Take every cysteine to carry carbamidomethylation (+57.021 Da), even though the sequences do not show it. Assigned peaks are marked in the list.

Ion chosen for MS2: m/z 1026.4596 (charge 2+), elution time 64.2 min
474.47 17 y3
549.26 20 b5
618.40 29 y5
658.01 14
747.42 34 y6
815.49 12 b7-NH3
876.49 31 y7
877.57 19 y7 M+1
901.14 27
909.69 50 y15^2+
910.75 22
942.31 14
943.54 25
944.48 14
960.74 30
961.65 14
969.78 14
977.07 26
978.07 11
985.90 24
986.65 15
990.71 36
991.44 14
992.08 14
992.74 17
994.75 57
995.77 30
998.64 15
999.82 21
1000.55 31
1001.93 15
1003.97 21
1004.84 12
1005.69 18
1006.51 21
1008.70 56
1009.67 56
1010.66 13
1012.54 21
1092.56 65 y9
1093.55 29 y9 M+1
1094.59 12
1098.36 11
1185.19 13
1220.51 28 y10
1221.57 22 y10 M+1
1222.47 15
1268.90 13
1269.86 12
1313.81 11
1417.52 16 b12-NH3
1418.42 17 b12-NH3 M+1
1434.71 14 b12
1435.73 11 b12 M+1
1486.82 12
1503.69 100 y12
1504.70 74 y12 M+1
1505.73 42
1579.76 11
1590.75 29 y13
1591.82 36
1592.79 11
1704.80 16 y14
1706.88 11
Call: SM[+15.9949]LNSPWQSEEEGSWLR [confident, 99%]
Mods: oxidation on M2 | Calculated mass: 2050.9055 Da | Precursor mass error: -0.4 ppm | Matched intensity: 41% | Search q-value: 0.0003 | Order not shown by the fragments: S1-M2, P6-W7, S9-E10, G13-S14, W15-R17

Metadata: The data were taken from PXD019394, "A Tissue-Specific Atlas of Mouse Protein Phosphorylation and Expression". organism=Mus musculus. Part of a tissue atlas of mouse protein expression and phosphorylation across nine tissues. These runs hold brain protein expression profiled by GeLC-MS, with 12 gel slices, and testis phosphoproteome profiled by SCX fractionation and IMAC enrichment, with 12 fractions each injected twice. Sample conditions: run type: fraction series; material: brain; extract: whole proteome, in-gel tryptic digest; fraction: 1. The proteins underwent trypsin digestion. Data were collected with CID fragmentation on LTQ Orbitrap. Expect fragment mass errors of up to 0.5 m/z.